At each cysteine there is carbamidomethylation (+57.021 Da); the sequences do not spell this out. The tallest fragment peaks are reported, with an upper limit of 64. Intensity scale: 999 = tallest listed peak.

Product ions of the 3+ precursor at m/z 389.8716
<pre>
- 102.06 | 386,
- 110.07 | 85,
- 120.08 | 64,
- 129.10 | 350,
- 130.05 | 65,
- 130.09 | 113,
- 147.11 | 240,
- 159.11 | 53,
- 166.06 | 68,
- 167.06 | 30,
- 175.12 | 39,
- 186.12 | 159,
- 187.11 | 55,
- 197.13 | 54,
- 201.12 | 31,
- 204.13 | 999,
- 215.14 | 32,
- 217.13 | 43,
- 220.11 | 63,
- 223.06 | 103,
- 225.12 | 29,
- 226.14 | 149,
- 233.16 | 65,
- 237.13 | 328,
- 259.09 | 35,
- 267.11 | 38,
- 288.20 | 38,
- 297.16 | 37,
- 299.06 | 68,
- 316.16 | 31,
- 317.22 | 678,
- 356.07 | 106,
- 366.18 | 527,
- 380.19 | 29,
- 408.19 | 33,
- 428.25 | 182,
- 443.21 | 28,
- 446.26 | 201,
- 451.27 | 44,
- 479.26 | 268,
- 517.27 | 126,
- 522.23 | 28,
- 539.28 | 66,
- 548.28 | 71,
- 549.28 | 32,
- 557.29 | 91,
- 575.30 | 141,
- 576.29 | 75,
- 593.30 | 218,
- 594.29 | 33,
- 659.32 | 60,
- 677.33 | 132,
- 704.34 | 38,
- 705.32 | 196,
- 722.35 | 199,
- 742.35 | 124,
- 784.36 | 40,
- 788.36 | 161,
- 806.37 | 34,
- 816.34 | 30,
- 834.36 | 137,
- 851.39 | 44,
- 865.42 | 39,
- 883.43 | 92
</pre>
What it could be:
1) VHELNEEIGK: almost certain
Modifications: none
Chemical formula: C50H82N14O18
Theoretical neutral mass: 1166.5932 Da
Error: -0.2 ppm
Cleavages seen: 8 of 9
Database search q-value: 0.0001
Observed mass: 1166.593 Da
Fragment annotation:
imm. E 102.06
imm. H 110.07
y1-H2O 129.10
y1-NH3 130.09
y1 147.11
y3++ 159.11
y2-H2O 186.12
y2-NH3 187.11
y2 204.13
b2 237.13
internal EE 259.09
internal HE 267.11
b5++ 297.16
y3 317.22
b3 366.18
internal HEL 380.19
y4-H2O 428.25
y4 446.26
a4 451.27
b4 479.26
y5-H2O 557.29
y5 575.30
b5 593.30
b6-H2O 704.34
b6-NH3 705.32
b6 722.35
b7-NH3 834.36
b7 851.39

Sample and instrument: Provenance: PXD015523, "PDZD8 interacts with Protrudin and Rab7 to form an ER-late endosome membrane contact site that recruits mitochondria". Sample origin: Homo sapiens. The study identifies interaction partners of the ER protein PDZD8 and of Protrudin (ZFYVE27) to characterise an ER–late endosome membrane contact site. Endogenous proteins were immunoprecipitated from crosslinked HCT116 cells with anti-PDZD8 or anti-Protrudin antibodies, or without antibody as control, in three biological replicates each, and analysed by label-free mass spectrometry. Sample conditions: strain: HCT116; material: cells; treatment: DSP crosslinking; extract: immunoprecipitation, on-bead tryptic digest. The digesting enzyme was trypsin. Tandem mass spectra were obtained on Q Exactive Plus. Fragment peaks have been charge-reduced to 1+ wherever their charge could be determined.